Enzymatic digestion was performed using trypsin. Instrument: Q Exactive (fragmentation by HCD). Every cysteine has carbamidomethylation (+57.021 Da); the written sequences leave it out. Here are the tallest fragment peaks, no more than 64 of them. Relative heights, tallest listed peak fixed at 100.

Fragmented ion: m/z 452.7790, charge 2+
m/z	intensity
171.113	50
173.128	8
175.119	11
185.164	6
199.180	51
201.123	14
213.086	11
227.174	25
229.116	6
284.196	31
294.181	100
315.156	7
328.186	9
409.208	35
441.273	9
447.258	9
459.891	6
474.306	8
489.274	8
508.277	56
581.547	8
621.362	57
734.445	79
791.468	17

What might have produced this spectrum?
GILLVDFK - 99%

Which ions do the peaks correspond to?
ion	m/z
y2	294.181
y6	734.445
y5	621.362
y4	508.277
internal-IL-CO	199.180
b2	171.113
y3	409.208
b3	284.196
internal-IL	227.174
internal-LVD	328.186
internal-LLVD	441.273

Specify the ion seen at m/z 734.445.
The peak at m/z 734.445 belongs to y6, i.e. the last 6 residues (LLVDFK), charge 1+.

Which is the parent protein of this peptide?
Phosphoribosylaminoimidazole-succinocarboxamide synthase (purC, O67881), residues 170 to 177.